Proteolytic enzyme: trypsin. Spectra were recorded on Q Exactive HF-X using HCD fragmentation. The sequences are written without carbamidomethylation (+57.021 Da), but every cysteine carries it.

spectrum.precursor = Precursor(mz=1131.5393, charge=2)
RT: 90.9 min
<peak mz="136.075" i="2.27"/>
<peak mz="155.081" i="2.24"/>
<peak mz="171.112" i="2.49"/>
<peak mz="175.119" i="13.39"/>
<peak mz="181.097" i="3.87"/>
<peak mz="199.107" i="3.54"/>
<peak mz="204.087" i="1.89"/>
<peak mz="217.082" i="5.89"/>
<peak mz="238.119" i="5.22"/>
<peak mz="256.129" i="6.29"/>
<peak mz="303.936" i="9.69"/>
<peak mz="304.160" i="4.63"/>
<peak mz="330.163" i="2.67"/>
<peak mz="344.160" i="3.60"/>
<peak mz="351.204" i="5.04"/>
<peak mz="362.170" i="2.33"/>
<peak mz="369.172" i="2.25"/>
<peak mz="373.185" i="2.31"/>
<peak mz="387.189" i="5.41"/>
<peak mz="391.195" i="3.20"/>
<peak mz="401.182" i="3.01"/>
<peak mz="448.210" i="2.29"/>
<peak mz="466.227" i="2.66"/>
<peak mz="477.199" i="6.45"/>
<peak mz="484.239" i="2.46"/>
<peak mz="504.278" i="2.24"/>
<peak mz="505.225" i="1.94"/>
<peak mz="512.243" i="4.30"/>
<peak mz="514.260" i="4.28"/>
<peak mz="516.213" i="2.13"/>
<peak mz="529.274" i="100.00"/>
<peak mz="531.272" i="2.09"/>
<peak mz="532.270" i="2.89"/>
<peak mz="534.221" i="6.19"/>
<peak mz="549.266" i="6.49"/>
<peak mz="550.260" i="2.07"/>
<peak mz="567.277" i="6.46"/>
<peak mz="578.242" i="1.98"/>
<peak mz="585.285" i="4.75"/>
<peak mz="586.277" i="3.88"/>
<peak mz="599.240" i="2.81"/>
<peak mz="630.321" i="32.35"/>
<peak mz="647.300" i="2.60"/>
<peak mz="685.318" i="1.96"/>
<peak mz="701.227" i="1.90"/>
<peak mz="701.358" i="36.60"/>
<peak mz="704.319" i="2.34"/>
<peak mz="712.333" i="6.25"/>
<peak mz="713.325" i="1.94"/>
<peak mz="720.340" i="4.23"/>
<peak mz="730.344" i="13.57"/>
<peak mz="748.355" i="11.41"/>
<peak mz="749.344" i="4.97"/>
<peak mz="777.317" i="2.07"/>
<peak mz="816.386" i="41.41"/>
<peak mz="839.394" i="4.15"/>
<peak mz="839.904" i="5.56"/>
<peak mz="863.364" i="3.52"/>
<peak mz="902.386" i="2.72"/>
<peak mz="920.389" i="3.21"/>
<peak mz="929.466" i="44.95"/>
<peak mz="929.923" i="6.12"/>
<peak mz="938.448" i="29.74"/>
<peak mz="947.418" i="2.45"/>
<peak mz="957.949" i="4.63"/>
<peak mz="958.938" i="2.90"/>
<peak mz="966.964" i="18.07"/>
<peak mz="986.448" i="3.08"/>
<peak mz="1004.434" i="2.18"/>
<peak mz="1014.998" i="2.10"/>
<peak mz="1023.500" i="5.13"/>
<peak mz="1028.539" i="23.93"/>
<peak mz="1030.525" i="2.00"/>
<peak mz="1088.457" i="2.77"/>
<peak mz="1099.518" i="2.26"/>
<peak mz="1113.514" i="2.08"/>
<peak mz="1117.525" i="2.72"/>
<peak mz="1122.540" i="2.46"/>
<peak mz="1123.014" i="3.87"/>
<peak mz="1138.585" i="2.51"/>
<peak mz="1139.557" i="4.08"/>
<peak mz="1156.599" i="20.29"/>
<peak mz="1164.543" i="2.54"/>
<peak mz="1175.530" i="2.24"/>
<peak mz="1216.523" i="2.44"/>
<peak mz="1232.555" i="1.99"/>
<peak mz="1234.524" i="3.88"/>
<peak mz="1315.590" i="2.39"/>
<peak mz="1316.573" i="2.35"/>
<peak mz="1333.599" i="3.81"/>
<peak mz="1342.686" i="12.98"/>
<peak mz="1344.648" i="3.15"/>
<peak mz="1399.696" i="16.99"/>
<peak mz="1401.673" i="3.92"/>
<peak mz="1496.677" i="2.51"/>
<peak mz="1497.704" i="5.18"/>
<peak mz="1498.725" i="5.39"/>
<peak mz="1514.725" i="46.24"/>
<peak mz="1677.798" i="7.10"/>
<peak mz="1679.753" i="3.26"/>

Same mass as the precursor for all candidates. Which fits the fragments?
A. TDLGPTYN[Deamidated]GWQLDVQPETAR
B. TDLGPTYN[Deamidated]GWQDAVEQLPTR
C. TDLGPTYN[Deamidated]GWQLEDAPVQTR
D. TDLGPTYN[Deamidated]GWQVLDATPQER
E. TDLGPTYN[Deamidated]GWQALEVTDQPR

D fits best. Matching b and y ions: 21 for A, 20 for B, 20 for C, 27 for D and 20 for E.

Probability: 99%
Assignments: 136.075 Imm-Y | 155.081 int GP | 171.112 int LG | 175.119 y1 | 181.097 int PT-H2O | 199.107 int PT | 217.082 b2 | 238.119 int GPT-H2O | 256.129 int GPT | 304.160 y2 | 330.163 b3 | 344.160 int PTY-H2O | 362.170 int PTY | 369.172 b4-H2O | 387.189 b4 | 466.227 b5-H2O | 477.199 int PTYN[Deamidated] | 484.239 b5 | 512.243 y4-NH3 | 529.274 y4 | 534.221 int PTYN[Deamidated]G | 567.277 b6-H2O | 585.285 b6 | 630.321 y5 | 701.358 y6 | 730.344 b7-H2O | 748.355 b7 | 749.344 y13-NH3^2 | 816.386 y7 | 839.394 y14^2 | 863.364 b8 | 902.386 b9-H2O | 920.389 b9 | 929.466 y8 | 929.923 y16-NH3^2 | 938.448 y16^2 | 957.949 y17-H2O^2 | 966.964 y17^2 | 1014.998 y18-NH3^2 | 1023.500 y18^2 | 1028.539 y9 | 1088.457 b10-H2O | 1122.540 precursor-H2O^2 | 1123.014 precursor-NH3^2 | 1138.585 y10-H2O | 1139.557 y10-NH3 | 1156.599 y10 | 1216.523 b11-H2O | 1234.524 b11 | 1315.590 b12-H2O | 1316.573 b12-NH3 | 1333.599 b12 | 1342.686 y11 | 1399.696 y12 | 1497.704 y13-NH3 | 1514.725 y13 | 1677.798 y14